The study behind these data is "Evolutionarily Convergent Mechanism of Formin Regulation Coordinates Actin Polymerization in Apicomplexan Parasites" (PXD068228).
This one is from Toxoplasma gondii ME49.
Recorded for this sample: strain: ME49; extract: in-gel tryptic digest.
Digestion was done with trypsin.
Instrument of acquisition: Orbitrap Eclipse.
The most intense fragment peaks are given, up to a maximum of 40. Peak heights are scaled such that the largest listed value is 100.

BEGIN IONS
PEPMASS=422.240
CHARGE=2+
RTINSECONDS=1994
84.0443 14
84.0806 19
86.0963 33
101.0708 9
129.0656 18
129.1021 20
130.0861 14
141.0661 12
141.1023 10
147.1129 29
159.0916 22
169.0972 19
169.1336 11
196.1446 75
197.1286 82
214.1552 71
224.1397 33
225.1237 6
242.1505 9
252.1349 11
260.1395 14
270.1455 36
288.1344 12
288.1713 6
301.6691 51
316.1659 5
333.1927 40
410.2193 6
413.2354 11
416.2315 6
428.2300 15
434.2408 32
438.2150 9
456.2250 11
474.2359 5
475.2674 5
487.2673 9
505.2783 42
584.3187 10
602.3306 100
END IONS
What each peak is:
m/z 147.1129: y(1)+
m/z 333.1927: y(2)+
m/z 434.2408: y(3)+
m/z 505.2783: y(4)+
m/z 602.3306: y(5)+
m/z 301.6691: y(5)++
m/z 242.1505: b(2)+
m/z 129.1021: y(1)-H2O+
m/z 130.0861: y(1)-NH3+
m/z 316.1659: y(2)-NH3+
m/z 416.2315: y(3)-H2O+
m/z 487.2673: y(4)-H2O+
m/z 584.3187: y(5)-H2O+
m/z 224.1397: b(2)-H2O+
m/z 225.1237: b(2)-NH3+
m/z 101.0708: a(1)+
m/z 214.1552: a(2)+
m/z 413.2354: p-H2O++
m/z 141.1023: internal-PA-CO
m/z 169.0972: internal-PA
m/z 252.1349: internal-PAT-H2O
m/z 260.1395: internal-TW-CO
m/z 270.1455: internal-PAT
m/z 288.1344: internal-TW
m/z 456.2250: internal-PATW
m/z 84.0443: immonium Q-NH3
m/z 84.0806: immonium K-NH3
m/z 86.0963: immonium L/I
m/z 159.0916: immonium W
Candidate sequences:
1) QLPATWK | 99%
Matched intensity: 74%
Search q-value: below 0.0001
Protein match: Ribosomal protein RPS13 (RPS13, A0A125YSG4)
Residues: 134-140
Taxon: Toxoplasma gondii